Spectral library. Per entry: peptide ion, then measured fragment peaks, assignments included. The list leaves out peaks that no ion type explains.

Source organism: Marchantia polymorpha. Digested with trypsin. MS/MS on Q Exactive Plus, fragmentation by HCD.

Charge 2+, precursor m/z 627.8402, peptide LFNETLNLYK
120.081 100 immonium F
129.102 7 y1-H2O
130.086 5 y1-NH3
136.075 6 immonium Y
147.112 9 y1
233.164 81 a2
244.092 8 int. NE
261.159 22 b2
262.118 6 int. FN
310.175 12 y2
537.300 11 y4
650.389 8 y5
751.433 15 y6
880.471 11 y7
977.496 7 y8-NH3
994.516 43 y8
1141.591 8 y9
Certainty: 99%

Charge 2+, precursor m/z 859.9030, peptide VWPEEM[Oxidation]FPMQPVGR
120.081 4 immonium F
159.092 2 immonium W
175.118 4 y1
199.107 6 int. PE-CO
227.102 16 int. PE
232.140 8 y2
258.159 13 a2
286.154 14 b2
356.144 11 int. PEE
428.261 28 y4
503.180 9 int. PEEM[Oxidation]
556.323 3 y5
650.247 12 int. PEEM[Oxidation]F
685.330 16 y12-CH4SO++
708.324 5 y12-H2O++
717.329 100 y12++
778.373 2 y13-CH4SO++
784.411 48 y7
810.370 8 y13++
931.480 15 y8
1014.517 3 y9-CH4SO
1078.519 6 y9
1143.555 4 y10-CH4SO
1207.559 9 y10
1336.604 5 y11
1369.653 15 y12-CH4SO
1433.653 25 y12
Certainty: 99%

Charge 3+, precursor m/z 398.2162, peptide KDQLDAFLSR
101.071 5 immonium Q
120.081 100 immonium F
158.093 5 y1-NH3
175.118 28 y1
244.090 6 int. DQ
244.129 8 b2
245.123 9 y2-NH3
262.151 38 y2
355.158 5 b3-NH3
357.225 7 y3-H2O
372.186 12 b3
375.233 55 y3
467.262 6 b4-H2O
522.300 25 y4
593.340 12 y5
600.299 15 b5
653.324 7 b6-H2O
671.334 15 b6
Certainty: 99%

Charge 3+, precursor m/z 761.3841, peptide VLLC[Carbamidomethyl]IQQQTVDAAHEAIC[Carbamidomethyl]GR
133.043 11 immonium C(cam)
185.164 77 a2
213.159 100 b2
246.126 31 int. LC[Carbamidomethyl]-CO
257.123 11 int. QQ
274.121 52 int. LC[Carbamidomethyl]
326.243 20 b3
387.204 19 int. LLC[Carbamidomethyl]
392.169 19 y3
402.179 11 int. C[Carbamidomethyl]IQ
421.698 10 y7++
486.274 14 b4
550.253 13 y10++
576.290 20 y5
650.307 18 y12++
652.969 13 y17+++
705.332 27 y6
705.825 16 y13-NH3++
714.337 17 y13++
769.359 13 y14-H2O++
769.854 35 y14-NH3++
778.366 25 y14++
833.388 25 y15-H2O++
833.883 57 y15-NH3++
842.392 61 y7
898.937 42 y16++
913.421 15 y8
978.952 48 y17++
984.466 22 y9
1035.493 32 y18++
1099.488 26 y10
1198.560 12 y11
1299.603 17 y12
Certainty: 99%